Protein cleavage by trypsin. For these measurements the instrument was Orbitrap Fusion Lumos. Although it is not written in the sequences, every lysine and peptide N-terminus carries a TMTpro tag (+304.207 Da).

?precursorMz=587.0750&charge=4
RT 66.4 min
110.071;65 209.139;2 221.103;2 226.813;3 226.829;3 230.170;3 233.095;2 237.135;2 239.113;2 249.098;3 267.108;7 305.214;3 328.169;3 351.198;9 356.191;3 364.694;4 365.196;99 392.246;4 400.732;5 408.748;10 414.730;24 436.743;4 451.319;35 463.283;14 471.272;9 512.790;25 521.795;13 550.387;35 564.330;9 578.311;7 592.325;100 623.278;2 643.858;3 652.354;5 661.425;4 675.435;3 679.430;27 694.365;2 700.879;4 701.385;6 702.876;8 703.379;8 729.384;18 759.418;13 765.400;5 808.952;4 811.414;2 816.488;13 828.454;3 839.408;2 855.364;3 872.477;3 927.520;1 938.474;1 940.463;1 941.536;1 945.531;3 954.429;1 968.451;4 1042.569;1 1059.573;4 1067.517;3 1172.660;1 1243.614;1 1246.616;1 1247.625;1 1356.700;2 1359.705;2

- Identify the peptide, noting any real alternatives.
  SAEHVLTMLNEHEVK (prob. 0.99)

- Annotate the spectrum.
  451.32 = y1 | 550.39 = y2 | 679.43 = y3 | 816.49 = y4 | 408.75 = y4++ | 945.53 = y5 | 1059.57 = y6 | 1172.66 = y7 | 652.35 = y8++ | 702.88 = y9++ | 759.42 = y10++ | 808.95 = y11++ | 392.25 = b1 | 463.28 = b2 | 592.33 = b3 | 729.38 = b4 | 365.20 = b4++ | 828.45 = b5 | 414.73 = b5++ | 941.54 = b6 | 471.27 = b6++ | 521.80 = b7++ | 643.86 = b9++ | 700.88 = b10++ | 765.40 = b11++ | 661.43 = y3-H2O | 927.52 = y5-H2O | 694.37 = y9-NH3++ | 356.19 = b4-H2O++ | 512.79 = b7-H2O++ | 578.31 = b8-H2O++ | 564.33 = a3 | 701.39 = a4 | 209.14 = internal HV-CO | 233.10 = internal TM | 237.14 = internal HV | 239.11 = internal EH-CO | 249.10 = internal EH-H2O | 267.11 = internal EH | 110.07 = imm(H) | 305.21 = tag ion | 703.38 = y9++ 13C

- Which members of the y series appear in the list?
  y1, y2, y3, y4, y5, y6, y7, y8, y9, y10 and y11.

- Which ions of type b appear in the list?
  b1, b2, b3, b4, b5, b6, b7, b9, b10 and b11.